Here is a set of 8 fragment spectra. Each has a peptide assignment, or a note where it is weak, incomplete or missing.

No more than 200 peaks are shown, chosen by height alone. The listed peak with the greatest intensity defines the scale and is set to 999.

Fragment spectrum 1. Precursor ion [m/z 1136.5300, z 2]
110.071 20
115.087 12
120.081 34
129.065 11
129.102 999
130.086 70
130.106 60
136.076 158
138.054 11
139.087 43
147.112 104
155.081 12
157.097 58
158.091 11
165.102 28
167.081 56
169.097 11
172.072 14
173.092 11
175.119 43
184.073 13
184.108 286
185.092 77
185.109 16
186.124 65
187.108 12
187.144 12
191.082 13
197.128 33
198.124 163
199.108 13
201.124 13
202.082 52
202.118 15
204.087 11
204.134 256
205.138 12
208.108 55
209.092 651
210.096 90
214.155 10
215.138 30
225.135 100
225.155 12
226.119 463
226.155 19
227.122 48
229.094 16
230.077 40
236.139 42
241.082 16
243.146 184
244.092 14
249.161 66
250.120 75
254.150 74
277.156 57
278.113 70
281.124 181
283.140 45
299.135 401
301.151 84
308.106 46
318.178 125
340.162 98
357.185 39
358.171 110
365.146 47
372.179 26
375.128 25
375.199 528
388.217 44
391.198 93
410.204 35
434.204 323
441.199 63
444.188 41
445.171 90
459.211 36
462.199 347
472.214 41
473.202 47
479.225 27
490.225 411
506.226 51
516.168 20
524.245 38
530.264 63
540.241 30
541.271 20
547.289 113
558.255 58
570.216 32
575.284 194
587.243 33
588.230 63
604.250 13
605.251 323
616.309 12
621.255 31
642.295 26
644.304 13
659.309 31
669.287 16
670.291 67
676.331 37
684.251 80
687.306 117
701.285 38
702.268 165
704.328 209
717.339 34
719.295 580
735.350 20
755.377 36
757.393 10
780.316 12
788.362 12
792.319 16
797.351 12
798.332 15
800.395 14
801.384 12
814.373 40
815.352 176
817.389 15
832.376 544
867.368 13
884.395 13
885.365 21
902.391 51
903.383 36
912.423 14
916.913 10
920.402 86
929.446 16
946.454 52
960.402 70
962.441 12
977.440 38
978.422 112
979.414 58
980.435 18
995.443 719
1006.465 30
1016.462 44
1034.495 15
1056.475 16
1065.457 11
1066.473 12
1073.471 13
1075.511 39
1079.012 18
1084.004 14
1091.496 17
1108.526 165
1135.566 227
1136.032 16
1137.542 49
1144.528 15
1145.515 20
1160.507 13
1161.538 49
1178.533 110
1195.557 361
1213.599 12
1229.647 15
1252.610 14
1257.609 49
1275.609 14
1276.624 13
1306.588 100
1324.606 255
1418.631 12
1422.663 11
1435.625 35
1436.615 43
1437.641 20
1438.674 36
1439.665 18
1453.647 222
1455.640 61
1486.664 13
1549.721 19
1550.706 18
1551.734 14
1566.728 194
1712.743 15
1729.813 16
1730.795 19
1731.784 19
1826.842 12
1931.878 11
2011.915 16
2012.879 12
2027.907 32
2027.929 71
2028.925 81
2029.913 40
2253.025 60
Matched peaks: 129.102 = y1-H2O+, 130.086 = y1-NH3+, 130.106 = y1-H2O+ 13C, 136.076 = imm(Y), 147.112 = y1+, 157.097 = int. PS-CO, 167.081 = int. PS-H2O, 172.072 = int. GN, 184.073 = int. SN-H2O, 185.092 = int. PS, 186.124 = y2-H2O+, 187.108 = y2-NH3+, 201.124 = int. SI, 202.082 = int. SN, 204.134 = y2+, 205.138 = y2+ 13C, 225.135 = b2-H2O+, 226.119 = b2-NH3+, 226.155 = int. KP, 227.122 = b2-NH3+ 13C, 229.094 = int. GNG, 230.077 = int. ND, 243.146 = b2+, 249.161 = int. YL-CO, 250.120 = int. NY-CO, 277.156 = int. YL, 278.113 = int. NY, 281.124 = int. PSN-H2O, 299.135 = int. PSN, 301.151 = y3-NH3+, 318.178 = y3+, 357.185 = y4-H2O+, 358.171 = y4-NH3+, 365.146 = int. SNY, 372.179 = int. LEE, 375.199 = y4+, 391.198 = int. NYL, 410.204 = b4-NH3+, 459.211 = int. LEES, 462.199 = int. PSNY, 472.214 = y5-H2O+, 473.202 = y5-NH3+, 490.225 = y5+, 506.226 = int. YLND, 524.245 = b5-NH3+, 541.271 = b5+, 575.284 = int. PSNYL, 587.243 = y6-H2O+, 588.230 = y6-NH3+, 605.251 = y6+, 687.306 = b6-NH3+, 701.285 = y7-H2O+, 702.268 = y7-NH3+, 704.328 = b6+, 719.295 = y7+, 800.395 = b7-NH3+, 814.373 = y8-H2O+, 815.352 = y8-NH3+, 832.376 = y8+, 929.446 = b8-NH3+, 946.454 = b8+, 977.440 = y9-H2O+, 978.422 = y9-NH3+, 995.443 = y9+, 1075.511 = b9+, 1091.496 = y10-NH3+, 1108.526 = y10+, 1144.528 = b10-H2O+, 1145.515 = b10-NH3+, 1178.533 = y11-NH3+, 1195.557 = y11+, 1257.609 = b11-H2O+, 1275.609 = b11+, 1276.624 = b11+ 13C, 1306.588 = y12-H2O+, 1324.606 = y12+, 1435.625 = y13-H2O+, 1436.615 = y13-NH3+, 1438.674 = b12+, 1439.665 = b12+ 13C, 1453.647 = y13+, 1549.721 = y14-NH3+, 1566.728 = y14+, 1712.743 = y15-NH3+, 1729.813 = y15+, 2027.929 = y18+, 2028.925 = y18+ 13C, 2029.913 = y18+ 13C2
Match: NKPSNYLEESIYLNDDGNGK picked at isotope +2, probability 0.99

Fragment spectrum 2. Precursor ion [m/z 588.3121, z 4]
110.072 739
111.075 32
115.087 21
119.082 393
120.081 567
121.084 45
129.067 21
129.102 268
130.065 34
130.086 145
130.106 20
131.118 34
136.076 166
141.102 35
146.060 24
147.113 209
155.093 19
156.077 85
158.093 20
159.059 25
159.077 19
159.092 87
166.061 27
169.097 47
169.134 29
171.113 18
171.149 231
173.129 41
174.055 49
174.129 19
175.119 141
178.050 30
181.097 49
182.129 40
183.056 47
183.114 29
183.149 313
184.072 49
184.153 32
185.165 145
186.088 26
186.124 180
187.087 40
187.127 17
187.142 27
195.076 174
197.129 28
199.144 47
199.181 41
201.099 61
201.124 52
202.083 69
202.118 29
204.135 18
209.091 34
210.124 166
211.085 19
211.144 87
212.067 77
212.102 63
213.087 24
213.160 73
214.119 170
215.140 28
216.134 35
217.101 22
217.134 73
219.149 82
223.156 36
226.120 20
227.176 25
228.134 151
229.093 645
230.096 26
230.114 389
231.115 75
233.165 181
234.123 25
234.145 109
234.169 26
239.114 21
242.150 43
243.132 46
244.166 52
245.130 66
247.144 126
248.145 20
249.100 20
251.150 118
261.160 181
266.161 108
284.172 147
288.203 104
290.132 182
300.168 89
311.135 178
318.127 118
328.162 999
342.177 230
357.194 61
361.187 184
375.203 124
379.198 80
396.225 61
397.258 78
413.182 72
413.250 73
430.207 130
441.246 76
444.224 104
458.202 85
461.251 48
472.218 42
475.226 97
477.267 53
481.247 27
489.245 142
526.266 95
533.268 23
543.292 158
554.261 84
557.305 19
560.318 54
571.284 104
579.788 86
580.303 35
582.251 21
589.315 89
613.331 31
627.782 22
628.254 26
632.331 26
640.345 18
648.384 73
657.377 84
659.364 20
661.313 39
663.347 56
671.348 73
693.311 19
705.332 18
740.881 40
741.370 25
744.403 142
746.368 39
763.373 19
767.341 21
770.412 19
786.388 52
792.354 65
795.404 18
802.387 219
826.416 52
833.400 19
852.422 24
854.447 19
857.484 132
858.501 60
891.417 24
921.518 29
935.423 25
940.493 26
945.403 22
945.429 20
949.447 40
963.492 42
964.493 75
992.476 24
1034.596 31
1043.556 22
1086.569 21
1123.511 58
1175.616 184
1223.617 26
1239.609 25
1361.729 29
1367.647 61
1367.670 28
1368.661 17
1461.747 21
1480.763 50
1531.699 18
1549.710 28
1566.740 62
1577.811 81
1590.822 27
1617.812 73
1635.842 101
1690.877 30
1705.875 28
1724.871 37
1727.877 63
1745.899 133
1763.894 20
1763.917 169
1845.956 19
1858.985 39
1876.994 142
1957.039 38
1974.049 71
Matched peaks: 110.072 = imm(H), 111.075 = imm(H) 13C, 120.081 = imm(F), 121.084 = imm(F) 13C, 129.102 = y1-H2O+, 130.086 = y1-NH3+, 130.106 = y1-H2O+ 13C, 147.113 = y1+, 159.092 = imm(W), 202.118 = a2+, 212.102 = b2-H2O+, 213.087 = b2-NH3+, 230.114 = b2+, 231.115 = b2+ 13C, 266.161 = y2-H2O+, 284.172 = y2+, 397.258 = y3+, 613.331 = y5+, 640.345 = b11-H2O++, 1175.616 = precursor++, 1635.842 = y13+, 1745.899 = y14-H2O+, 1763.917 = y14+, 1858.985 = y15-H2O+, 1876.994 = y15+, 1957.039 = y16-NH3+, 1974.049 = y16+
Match: TQFPIQTVRPELHW[Trp->Kynurenin]TDLHK, probability 0.35

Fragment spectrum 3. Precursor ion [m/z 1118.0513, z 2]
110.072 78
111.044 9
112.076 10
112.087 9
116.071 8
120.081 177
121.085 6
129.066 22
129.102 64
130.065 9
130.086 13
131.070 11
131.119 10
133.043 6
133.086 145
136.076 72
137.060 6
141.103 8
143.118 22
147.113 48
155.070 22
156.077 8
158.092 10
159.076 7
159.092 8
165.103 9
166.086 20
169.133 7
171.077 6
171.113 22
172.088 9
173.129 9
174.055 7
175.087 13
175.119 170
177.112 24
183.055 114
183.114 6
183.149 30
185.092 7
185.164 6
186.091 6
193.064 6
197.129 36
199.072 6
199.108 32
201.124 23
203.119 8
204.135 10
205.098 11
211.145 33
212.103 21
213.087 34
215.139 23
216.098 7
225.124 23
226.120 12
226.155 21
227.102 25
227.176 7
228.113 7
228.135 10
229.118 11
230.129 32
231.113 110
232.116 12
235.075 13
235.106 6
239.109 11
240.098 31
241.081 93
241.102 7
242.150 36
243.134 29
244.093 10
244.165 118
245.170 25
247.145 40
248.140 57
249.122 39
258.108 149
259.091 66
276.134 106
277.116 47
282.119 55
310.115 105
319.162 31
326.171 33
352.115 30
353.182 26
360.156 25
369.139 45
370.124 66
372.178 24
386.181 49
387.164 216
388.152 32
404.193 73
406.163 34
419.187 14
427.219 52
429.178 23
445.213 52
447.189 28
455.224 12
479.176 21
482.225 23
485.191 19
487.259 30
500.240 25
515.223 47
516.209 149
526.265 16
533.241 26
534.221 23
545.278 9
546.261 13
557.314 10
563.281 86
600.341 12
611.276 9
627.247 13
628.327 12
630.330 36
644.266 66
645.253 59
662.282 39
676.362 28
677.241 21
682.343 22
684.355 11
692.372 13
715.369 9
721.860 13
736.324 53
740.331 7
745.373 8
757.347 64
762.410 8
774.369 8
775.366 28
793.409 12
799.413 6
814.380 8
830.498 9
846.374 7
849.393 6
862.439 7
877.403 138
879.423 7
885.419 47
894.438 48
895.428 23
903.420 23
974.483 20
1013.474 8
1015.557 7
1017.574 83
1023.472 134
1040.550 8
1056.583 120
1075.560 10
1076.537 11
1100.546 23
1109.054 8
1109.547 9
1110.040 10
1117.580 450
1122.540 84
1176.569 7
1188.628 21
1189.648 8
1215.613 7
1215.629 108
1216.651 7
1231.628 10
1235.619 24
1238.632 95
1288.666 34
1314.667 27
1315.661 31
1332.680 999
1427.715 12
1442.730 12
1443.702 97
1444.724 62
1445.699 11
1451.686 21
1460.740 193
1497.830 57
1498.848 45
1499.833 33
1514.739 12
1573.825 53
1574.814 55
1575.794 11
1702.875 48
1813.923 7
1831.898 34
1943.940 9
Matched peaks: 112.087 = imm(R-NH3), 120.081 = imm(F), 121.085 = imm(F) 13C, 143.118 = int. LG-CO, 158.092 = y1-NH3+, 159.076 = int. GT, 159.092 = imm(W), 171.113 = int. LG, 175.119 = y1+, 183.149 = int. PL-CO, 201.124 = int. VE-CO, 211.145 = int. PL, 215.139 = int. EL-CO, 225.124 = int. EL-H2O, 226.120 = int. QP, 229.118 = int. VE, 240.098 = int. QE-H2O, 241.081 = int. EE-H2O, 241.102 = int. QE-H2O 13C, 242.150 = int. LQ, 243.134 = int. EL, 248.140 = a2+, 258.108 = int. QE, 259.091 = int. EE, 276.134 = b2+, 372.178 = int. EEL, 386.181 = b3-H2O+, 387.164 = b3-NH3+, 404.193 = b3+, 429.178 = int. VEW[Dioxidation]-H2O, 447.189 = int. VEW[Dioxidation], 515.223 = b4-H2O+, 516.209 = b4-NH3+, 533.241 = b4+, 534.221 = int. FQEE, 545.278 = y5-H2O+, 546.261 = y5-NH3+, 563.281 = y5+, 644.266 = b5-H2O+, 645.253 = b5-NH3+, 662.282 = b5+, 676.362 = y6+, 721.860 = y12-H2O++, 757.347 = b6-H2O+, 775.366 = b6+, 877.403 = y7-NH3+, 885.419 = b7-H2O+, 894.438 = y7+, 903.420 = b7+, 1023.472 = y8+, 1109.054 = precursor-H2O++, 1109.547 = precursor-H2O++ 13C, 1110.040 = precursor-H2O++ 13C2, 1122.540 = y9+, 1235.619 = y10+, 1314.667 = y11-H2O+, 1315.661 = y11-NH3+, 1332.680 = y11+, 1442.730 = y12-H2O+, 1443.702 = y12-NH3+, 1460.740 = y12+, 1573.825 = y13+, 1702.875 = y14+, 1813.923 = y15-H2O+, 1831.898 = y15+
Match: QFQEELQPLVEW[Dioxidation]LGTTER, probability 0.90

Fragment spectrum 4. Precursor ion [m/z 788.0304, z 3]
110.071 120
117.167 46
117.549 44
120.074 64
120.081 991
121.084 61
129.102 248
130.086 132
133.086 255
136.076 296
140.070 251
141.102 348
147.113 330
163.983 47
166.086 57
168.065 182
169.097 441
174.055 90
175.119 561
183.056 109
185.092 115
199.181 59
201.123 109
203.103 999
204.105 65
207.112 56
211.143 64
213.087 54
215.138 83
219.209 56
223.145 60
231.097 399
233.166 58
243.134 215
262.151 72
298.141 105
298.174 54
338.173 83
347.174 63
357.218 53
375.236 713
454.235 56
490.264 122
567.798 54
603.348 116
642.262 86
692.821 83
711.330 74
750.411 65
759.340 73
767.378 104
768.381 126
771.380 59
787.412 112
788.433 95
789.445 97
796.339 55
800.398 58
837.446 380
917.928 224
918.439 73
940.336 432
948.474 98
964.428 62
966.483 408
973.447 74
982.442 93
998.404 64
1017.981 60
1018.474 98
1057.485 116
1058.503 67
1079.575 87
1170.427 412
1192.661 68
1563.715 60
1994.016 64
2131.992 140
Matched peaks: 120.081 = imm(F), 121.084 = imm(F) 13C, 141.102 = int. PA-CO, 169.097 = int. PA, 175.119 = y1+, 201.123 = int. LS, 203.103 = a2+, 204.105 = a2+ 13C, 213.087 = b2-H2O+, 215.138 = int. IE-CO, 231.097 = b2+, 243.134 = int. IE, 262.151 = y2+, 298.141 = int. EPA, 375.236 = y3+, 490.264 = y4+, 603.348 = y5+, 711.330 = y19+++, 750.411 = y6+, 759.340 = y13++, 837.446 = y7+, 917.928 = y16++, 948.474 = y8-H2O+, 966.483 = y8+, 973.447 = y17-H2O++, 982.442 = y17++, 1017.981 = y18++, 1018.474 = y18++ 13C, 1057.485 = y19-H2O++, 1079.575 = y9+, 1170.427 = b11+, 1192.661 = y10+, 2131.992 = y19+
Match: TEPAEGFIDGDLIESFLDLSR, carrying a calcium ion in place of two protons (+37.947 Da) at an undetermined site, probability 0.90

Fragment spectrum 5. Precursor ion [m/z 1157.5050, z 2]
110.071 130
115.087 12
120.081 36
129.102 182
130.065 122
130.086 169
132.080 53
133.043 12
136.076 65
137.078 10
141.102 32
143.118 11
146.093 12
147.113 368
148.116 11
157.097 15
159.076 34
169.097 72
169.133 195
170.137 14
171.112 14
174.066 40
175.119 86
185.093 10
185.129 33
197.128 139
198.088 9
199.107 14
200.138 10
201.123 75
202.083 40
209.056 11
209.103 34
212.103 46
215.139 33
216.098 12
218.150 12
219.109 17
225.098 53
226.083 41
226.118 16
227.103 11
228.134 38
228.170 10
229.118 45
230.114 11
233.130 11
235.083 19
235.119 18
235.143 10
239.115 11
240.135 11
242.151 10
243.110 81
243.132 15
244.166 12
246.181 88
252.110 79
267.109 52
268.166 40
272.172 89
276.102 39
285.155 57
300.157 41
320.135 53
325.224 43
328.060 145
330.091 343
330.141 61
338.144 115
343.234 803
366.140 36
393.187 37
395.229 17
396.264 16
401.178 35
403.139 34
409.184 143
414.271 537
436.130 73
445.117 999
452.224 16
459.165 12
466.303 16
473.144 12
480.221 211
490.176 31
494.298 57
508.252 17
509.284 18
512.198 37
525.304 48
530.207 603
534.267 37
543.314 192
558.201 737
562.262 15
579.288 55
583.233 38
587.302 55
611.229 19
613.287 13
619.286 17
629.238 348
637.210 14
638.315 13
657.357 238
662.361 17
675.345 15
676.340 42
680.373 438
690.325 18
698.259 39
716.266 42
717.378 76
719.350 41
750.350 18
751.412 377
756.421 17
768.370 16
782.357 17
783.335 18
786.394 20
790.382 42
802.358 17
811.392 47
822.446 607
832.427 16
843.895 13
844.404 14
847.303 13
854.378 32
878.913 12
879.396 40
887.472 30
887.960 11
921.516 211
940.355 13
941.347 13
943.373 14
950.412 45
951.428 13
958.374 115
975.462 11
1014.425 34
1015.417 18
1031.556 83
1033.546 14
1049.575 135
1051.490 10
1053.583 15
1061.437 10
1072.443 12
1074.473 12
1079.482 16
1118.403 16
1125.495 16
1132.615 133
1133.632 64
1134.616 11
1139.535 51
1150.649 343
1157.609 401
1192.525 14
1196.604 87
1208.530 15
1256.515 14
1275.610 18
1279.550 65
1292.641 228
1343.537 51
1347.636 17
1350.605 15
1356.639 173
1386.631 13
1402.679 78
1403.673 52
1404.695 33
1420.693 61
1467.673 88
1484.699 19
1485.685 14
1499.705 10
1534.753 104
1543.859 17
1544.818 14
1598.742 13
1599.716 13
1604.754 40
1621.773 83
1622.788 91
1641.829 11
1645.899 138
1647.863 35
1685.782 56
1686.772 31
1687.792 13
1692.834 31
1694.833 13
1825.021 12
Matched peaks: 110.071 = imm(H), 129.102 = y1-H2O+, 130.086 = y1-NH3+, 133.043 = imm(C(cam)), 141.102 = int. AP-CO, 143.118 = int. VA-CO, 147.113 = y1+, 148.116 = y1+ 13C, 159.076 = int. AS, 169.097 = int. AP, 169.133 = int. PV-CO, 170.137 = int. PV-CO 13C, 171.112 = int. VA, 185.129 = int. LA, 197.128 = int. PV, 200.138 = int. QV-CO, 201.123 = int. DL-CO, 202.083 = int. SN, 209.103 = int. AH, 228.134 = int. QV, 228.170 = y2-H2O+, 229.118 = int. DL, 239.115 = int. HE-CO, 242.151 = int. VAA, 243.110 = int. NQ, 246.181 = y2+, 267.109 = int. HE, 268.166 = int. APV, 276.102 = int. M[Oxidation]Q, 300.157 = int. DLA, 320.135 = int. AHE-H2O, 325.224 = y3-H2O+, 330.091 = b2+, 330.141 = int. SNQ, 338.144 = int. AHE, 343.234 = y3+, 396.264 = y4-H2O+, 401.178 = int. ASNQ, 403.139 = int. NQC[Carbamidomethyl], 409.184 = int. AAHE, 414.271 = y4+, 436.130 = int. QC[Carbamidomethyl]M[Oxidation], 445.117 = b3+, 525.304 = y5-H2O+, 530.207 = a4+, 543.314 = y5+, 558.201 = b4+, 611.229 = b5-H2O+, 629.238 = b5+, 662.361 = y6-H2O+, 680.373 = y6+, 698.259 = b6-H2O+, 716.266 = b6+, 751.412 = y7+, 822.446 = y8+, 878.913 = y16++, 921.516 = y9+, 940.355 = b8-H2O+, 941.347 = b8-NH3+, 958.374 = b8+, 1031.556 = y10-H2O+, 1049.575 = y10+, 1118.403 = b9+, 1132.615 = y11-CH4SO+, 1196.604 = y11+, 1292.641 = y12-CH4SO+, 1356.639 = y12+, 1420.693 = y13-CH4SO+, 1467.673 = y13-NH3+, 1484.699 = y13+, 1598.742 = y14+, 1621.773 = y15-CH4SO+, 1622.788 = y15-CH4SO+ 13C, 1685.782 = y15+, 1686.772 = y15+ 13C
Match: C[Pyro-carbamidomethyl]WDLASNQC[Carbamidomethyl]M[Oxidation]QVAAHEAPVK, probability 0.75

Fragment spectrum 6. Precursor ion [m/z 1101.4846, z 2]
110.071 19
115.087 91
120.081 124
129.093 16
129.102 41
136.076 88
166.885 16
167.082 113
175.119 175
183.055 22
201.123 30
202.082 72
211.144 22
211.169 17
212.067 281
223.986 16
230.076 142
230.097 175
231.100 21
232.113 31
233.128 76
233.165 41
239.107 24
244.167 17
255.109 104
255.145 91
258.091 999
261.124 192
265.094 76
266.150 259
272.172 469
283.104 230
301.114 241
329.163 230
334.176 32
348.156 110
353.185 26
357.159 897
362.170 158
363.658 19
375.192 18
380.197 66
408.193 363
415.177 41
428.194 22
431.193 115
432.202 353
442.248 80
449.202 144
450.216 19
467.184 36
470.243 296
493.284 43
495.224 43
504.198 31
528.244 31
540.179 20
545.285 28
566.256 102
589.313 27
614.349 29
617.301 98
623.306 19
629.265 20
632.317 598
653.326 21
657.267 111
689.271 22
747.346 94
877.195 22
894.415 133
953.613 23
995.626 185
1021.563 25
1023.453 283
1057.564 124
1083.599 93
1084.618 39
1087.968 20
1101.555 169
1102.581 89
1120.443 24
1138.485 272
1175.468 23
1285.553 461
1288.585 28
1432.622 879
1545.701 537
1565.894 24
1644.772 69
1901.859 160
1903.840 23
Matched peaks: 120.081 = imm(F), 175.119 = y1+, 201.123 = int. SL, 202.082 = a2+, 212.067 = b2-H2O+, 230.076 = b2+, 230.097 = int. PC[Carbamidomethyl]-CO, 231.100 = int. PC[Carbamidomethyl]-CO 13C, 255.145 = y2-NH3+, 258.091 = int. PC[Carbamidomethyl], 272.172 = y2+, 283.104 = b3-H2O+, 301.114 = b3+, 357.159 = int. PC[Carbamidomethyl]V, 415.177 = y3-NH3+, 428.194 = int. APC[Carbamidomethyl]V, 432.202 = y3+, 470.243 = int. PC[Carbamidomethyl]VI, 545.285 = y4+, 632.317 = y5+, 657.267 = b6+, 747.346 = y6+, 894.415 = y7+, 1023.453 = y8+, 1138.485 = y9+, 1285.553 = y10+, 1432.622 = y11+, 1545.701 = y12+, 1644.772 = y13+, 1901.859 = y15+
Match: [Formyl]-NSAPC[Carbamidomethyl]VIFFDEFDSLC[Carbamidomethyl]PR, probability 0.85

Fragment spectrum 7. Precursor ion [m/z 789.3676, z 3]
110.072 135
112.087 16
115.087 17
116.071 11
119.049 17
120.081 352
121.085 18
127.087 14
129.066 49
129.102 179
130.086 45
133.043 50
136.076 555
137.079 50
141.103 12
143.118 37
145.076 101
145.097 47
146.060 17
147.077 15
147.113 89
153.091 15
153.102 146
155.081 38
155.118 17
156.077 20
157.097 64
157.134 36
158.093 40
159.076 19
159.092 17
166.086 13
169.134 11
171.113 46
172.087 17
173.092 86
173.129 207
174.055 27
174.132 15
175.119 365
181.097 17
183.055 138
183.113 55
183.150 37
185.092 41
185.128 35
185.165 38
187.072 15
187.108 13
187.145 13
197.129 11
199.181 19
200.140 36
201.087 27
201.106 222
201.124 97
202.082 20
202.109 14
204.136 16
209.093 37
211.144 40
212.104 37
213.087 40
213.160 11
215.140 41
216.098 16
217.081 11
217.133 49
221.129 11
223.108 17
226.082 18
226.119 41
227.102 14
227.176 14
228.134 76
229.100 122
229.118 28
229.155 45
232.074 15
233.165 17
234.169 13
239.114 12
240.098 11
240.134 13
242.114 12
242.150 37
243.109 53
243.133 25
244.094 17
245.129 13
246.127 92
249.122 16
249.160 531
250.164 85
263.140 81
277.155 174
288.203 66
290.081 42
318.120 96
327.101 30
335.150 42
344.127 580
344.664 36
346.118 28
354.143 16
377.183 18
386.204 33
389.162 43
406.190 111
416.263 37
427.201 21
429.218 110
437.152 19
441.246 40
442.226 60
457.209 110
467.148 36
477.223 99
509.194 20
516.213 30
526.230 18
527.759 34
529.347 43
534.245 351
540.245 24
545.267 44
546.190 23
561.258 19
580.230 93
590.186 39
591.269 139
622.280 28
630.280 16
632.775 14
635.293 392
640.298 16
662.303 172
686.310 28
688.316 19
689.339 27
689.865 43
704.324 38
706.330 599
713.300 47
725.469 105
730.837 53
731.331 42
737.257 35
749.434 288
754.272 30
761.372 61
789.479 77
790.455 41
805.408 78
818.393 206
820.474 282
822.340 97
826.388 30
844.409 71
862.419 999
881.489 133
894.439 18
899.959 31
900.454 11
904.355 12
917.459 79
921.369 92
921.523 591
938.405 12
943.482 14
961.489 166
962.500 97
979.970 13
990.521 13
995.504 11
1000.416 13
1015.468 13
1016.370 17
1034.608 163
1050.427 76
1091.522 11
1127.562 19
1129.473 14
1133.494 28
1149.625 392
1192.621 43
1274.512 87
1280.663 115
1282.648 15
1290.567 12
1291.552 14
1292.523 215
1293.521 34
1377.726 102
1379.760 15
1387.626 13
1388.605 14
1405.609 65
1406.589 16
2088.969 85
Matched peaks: -
Match: unknown

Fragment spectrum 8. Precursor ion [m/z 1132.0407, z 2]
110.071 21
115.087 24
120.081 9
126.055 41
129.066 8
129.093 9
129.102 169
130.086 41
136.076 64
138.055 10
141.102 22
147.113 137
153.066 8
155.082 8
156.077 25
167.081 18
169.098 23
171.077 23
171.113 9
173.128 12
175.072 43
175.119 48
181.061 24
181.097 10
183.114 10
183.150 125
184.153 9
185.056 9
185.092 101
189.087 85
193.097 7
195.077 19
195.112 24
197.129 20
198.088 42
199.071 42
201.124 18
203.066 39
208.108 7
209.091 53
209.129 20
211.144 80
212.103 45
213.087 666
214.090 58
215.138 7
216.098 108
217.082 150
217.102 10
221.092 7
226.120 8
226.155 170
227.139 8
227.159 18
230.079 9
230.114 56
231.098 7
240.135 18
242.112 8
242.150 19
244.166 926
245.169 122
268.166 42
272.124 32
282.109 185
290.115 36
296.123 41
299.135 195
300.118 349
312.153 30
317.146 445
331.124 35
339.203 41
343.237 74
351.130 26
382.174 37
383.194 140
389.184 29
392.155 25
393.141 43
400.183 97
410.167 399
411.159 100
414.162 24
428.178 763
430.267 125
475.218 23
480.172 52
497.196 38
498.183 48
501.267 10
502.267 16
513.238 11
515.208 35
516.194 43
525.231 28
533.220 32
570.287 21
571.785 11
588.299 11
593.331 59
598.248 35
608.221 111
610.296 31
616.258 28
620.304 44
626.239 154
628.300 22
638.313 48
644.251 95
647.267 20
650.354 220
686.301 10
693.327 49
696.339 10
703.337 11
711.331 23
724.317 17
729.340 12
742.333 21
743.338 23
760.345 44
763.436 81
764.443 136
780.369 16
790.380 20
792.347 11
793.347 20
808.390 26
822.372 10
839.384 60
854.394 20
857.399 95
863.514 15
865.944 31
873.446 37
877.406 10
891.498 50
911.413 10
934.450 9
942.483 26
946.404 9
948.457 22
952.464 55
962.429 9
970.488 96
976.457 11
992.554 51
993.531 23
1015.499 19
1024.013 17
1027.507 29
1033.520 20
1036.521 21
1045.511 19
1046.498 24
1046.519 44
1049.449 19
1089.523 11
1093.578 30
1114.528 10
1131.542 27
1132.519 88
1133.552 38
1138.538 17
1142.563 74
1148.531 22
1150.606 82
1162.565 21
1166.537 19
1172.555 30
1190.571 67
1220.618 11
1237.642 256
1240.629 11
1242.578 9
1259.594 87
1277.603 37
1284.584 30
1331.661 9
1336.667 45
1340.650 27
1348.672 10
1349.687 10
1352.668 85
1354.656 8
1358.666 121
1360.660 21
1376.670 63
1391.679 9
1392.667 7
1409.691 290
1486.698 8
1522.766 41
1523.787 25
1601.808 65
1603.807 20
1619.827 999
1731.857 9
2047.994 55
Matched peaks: 129.102 = y1-H2O+, 130.086 = y1-NH3+, 136.076 = imm(Y), 147.113 = y1+, 171.113 = int. LG, 175.072 = int. DS-CO, 183.150 = int. PL-CO, 184.153 = int. PL-CO 13C, 185.056 = int. DS-H2O, 185.092 = int. PD-CO, 189.087 = a2+, 193.097 = int. GY-CO, 197.129 = int. VP, 198.088 = int. SQ-H2O, 199.071 = b2-H2O+, 203.066 = int. DS, 211.144 = int. PL, 212.103 = int. TQ-H2O, 213.087 = int. PD, 214.090 = int. PD 13C, 216.098 = int. SQ, 217.082 = b2+, 217.102 = int. SQ 13C, 221.092 = int. GY, 226.120 = int. QP, 226.155 = y2-H2O+, 227.139 = y2-NH3+, 227.159 = y2-H2O+ 13C, 230.114 = int. TQ, 242.150 = int. QL, 244.166 = y2+, 245.169 = y2+ 13C, 268.166 = int. PLG, 282.109 = int. PDS-H2O, 296.123 = b3-H2O+, 300.118 = int. PDS, 331.124 = int. DSQ, 339.203 = int. QPL, 343.237 = y3+, 383.194 = int. PLGD, 428.178 = int. PDSQ, 430.267 = y4+, 498.183 = b5-H2O+, 516.194 = b5+, 525.231 = int. PDSQP, 593.331 = y5+, 616.258 = a6+, 626.239 = b6-H2O+, 638.313 = int. PDSQPL, 644.251 = b6+, 650.354 = y6+, 696.339 = y14-H2O++, 763.436 = y7+, 854.394 = b8+, 891.498 = y8+, 911.413 = b9+, 1015.499 = y20-NH3++, 1024.013 = y20++, 1150.606 = y11+, 1220.618 = y12-NH3+, 1237.642 = y12+, 1352.668 = y13+, 1391.679 = y14-H2O+, 1409.691 = y14+, 1522.766 = y15+, 1601.808 = y16-H2O+, 1619.827 = y16+
Match: SEPDSQPLGDSGTTQLGYSVPK, probability 0.75

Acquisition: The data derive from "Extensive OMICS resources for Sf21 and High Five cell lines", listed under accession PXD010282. Organisms in this study: Spodoptera frugiperda and Trichoplusia ni. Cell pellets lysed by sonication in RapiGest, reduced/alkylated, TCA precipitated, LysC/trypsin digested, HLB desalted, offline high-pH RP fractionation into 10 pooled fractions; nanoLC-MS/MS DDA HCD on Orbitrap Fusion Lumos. Enzyme used for proteolysis: trypsin. Charge deconvolution was applied to those fragments whose charge was readable.